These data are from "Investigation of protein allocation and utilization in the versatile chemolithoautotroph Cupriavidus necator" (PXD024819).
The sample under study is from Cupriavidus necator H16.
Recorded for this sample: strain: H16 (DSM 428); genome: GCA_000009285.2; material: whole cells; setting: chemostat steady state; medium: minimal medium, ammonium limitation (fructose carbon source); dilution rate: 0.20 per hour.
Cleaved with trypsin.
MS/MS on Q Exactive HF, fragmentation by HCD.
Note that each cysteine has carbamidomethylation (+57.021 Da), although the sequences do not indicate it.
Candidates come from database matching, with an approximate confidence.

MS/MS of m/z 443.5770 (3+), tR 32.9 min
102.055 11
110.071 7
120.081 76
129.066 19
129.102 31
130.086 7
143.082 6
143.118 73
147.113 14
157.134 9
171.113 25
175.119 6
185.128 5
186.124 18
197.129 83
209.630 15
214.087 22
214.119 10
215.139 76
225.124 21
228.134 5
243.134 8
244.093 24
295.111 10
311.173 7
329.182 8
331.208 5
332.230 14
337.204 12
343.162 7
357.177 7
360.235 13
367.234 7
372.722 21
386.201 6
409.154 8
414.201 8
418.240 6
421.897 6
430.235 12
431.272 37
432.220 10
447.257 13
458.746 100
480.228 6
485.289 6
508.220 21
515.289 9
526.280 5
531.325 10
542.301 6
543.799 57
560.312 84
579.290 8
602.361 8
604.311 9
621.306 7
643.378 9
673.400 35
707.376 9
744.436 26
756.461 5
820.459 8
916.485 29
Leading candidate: EIGLGDAIEAGRK 99%
PTMs: none
Elemental formula: C56H97N17O20
Calculated mass: 1327.7096 Da
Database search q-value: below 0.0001
Organism: Cupriavidus necator
Neutral mass: 1327.709 Da
Order not fixed by the main ion series: E1-I2, G11-R12
Peak identities:
  102.055 a1
  129.066 int(AG)
  129.102 y1-H2O
  130.086 y1-NH3
  143.118 int(IG-CO)
  147.113 y1
  157.134 int(AI-CO)
  171.113 int(IG)
  185.128 int(AI)
  215.139 a2
  225.124 b2-H2O
  228.134 int(GLG)
  243.134 b2
  244.093 int(GDA)
  337.204 y6^2
  343.162 int(GLGD)
  357.177 int(LGDA)
  360.235 y3
  372.722 y7^2
  430.235 y8^2
  431.272 y4
  458.746 y9^2
  515.289 y10^2
  542.301 y5-H2O
  543.799 y11^2
  560.312 y5
  673.400 y6
  744.436 y7
  916.485 y9
Looks chimeric with: FM[Oxidation]NVLM[Oxidation]LDGKK [z=3] - b2 295.111, y3 332.230, b3 409.154, y4 447.257, b4 508.220, b5 621.306, y6 707.376, y7 820.459